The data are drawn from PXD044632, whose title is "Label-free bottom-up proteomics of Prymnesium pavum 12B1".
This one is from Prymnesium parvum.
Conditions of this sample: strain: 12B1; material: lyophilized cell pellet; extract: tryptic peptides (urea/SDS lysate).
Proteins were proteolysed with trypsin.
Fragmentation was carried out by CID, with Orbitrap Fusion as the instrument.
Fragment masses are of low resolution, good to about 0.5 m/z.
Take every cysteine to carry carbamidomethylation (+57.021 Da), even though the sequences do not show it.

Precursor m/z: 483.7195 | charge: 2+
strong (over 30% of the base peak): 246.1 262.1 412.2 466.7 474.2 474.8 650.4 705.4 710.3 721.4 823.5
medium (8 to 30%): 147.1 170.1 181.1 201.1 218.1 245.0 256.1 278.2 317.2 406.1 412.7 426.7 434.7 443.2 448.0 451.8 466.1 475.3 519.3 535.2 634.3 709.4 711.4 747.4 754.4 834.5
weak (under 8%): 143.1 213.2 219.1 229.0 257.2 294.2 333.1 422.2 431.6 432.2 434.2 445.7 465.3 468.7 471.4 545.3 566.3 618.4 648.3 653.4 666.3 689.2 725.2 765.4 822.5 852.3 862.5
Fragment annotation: 147.1 is y1 +K, 294.2 is y2 +M[+15.9949], 422.2 is y3 +Q, 535.2 is y4 +L, 650.4 is y5 +D, 721.4 is y6 +A, 852.3 is y7 +M, 426.7 is y7^2+, 246.1 is b2 +NM, 317.2 is b3 +A, 432.2 is b4 +D, 545.3 is b5 +L, 834.5 is y7-H2O, 229.0 is b2-NH3, 218.1 is a2, 474.2 is parent-H2O^2+
Proposed sequence: NMADLQM[+15.9949]K
Confidence: 0.80
Other contenders: NM[+15.9949]ADLQMK, 0.20
Localization is not certain.
Source protein: Uncharacterized protein (AB1Y20_002454, A0AB34JB50)
Protein positions: 177-184
Measured neutral mass: 965.424 Da